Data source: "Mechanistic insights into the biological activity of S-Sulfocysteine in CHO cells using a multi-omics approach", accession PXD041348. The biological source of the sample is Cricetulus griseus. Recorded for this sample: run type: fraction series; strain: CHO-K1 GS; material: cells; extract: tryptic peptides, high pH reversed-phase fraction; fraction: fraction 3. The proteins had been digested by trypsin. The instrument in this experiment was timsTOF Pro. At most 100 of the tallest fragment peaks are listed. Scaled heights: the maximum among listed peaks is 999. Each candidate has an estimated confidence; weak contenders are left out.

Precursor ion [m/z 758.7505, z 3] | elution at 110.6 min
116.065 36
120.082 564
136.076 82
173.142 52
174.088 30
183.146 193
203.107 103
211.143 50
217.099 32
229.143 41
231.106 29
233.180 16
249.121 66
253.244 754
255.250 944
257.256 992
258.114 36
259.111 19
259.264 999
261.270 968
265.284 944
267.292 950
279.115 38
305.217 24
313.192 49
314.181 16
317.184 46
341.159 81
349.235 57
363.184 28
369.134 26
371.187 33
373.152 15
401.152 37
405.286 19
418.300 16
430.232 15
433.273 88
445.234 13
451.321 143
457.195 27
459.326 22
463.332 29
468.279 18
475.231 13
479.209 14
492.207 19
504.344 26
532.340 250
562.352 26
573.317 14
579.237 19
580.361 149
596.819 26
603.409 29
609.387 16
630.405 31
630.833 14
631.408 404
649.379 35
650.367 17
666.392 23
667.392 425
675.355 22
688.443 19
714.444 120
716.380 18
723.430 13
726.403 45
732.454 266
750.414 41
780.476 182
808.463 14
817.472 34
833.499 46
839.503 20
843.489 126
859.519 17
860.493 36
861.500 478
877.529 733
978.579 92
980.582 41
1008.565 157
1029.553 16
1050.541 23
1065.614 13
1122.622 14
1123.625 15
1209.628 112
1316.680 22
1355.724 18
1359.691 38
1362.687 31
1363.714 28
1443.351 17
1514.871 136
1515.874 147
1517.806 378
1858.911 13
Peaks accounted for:
* 451.32 = y1+ +K[TMTpro]
* 580.36 = y2+ +E
* 667.39 = y3+ +S
* 780.48 = y4+ +L
* 877.53 = y5+ +P
* 978.58 = y6+ +T
* 1065.61 = y7+ +S
* 433.27 = b1+ +[TMTpro]-Q
* 532.34 = b2+ +V
* 631.41 = b3+ +V
* 732.45 = b4+ +T
* 861.50 = b5+ +E
* 1008.57 = b6+ +F
* 1122.62 = b7+ +N
* 1209.63 = b8+ +S
* 562.35 = y2-H2O+
* 649.38 = y3-H2O+
* 650.37 = y3-NH3+
* 859.52 = y5-H2O+
* 860.49 = y5-NH3+
* 714.44 = b4-H2O+
* 843.49 = b5-H2O+
* 504.34 = a2+
* 603.41 = a3+
* 833.50 = a5+
* 492.21 = TEFN internal
* 120.08 = immonium F
* 1123.63 = b7+ isotope
Top hit: [TMTpro]-QVVTEFNSSTPLSEK[TMTpro], probability 99%
Modified residues: a TMTpro tag on the N-terminus and a TMTpro tag on K15 | Elemental formula: C88[13C]14H166N20[15N]4O33 | Precursor error: -4.5 ppm | Bonds covered: 14 of 14 | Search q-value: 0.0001 | Measured neutral mass: 2273.230 Da